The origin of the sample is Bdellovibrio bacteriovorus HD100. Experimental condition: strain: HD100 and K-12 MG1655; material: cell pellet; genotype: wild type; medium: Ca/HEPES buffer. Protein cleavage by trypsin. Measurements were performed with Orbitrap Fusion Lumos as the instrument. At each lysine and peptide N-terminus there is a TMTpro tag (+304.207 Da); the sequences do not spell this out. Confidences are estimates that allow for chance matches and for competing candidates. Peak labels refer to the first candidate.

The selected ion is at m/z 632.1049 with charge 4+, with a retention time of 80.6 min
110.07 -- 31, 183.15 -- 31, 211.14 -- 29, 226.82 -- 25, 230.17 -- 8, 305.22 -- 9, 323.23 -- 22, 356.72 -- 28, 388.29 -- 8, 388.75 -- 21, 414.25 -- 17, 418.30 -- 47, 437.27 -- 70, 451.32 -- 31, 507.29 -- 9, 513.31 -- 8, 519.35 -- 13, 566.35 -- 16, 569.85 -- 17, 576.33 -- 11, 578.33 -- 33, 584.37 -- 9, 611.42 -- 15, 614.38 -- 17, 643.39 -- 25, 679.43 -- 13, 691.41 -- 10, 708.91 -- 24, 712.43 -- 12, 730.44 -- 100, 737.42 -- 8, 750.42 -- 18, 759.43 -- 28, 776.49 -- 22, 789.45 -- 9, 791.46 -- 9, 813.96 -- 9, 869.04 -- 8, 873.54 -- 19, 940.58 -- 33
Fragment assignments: 451.32 y1, 614.38 y2, 576.33 y7 2+, 507.29 b2, 578.33 b3, 691.41 b4, 110.07 Imm-H, 305.22 intact tag
Top hit: AMAIATLNFHPGFHVYK
P(correct): 0.90
Mods: only the fixed ones; Monoisotopic mass: 2524.3910 Da; Precursor error: -0.2 ppm; Species: Bdellovibrio bacteriovorus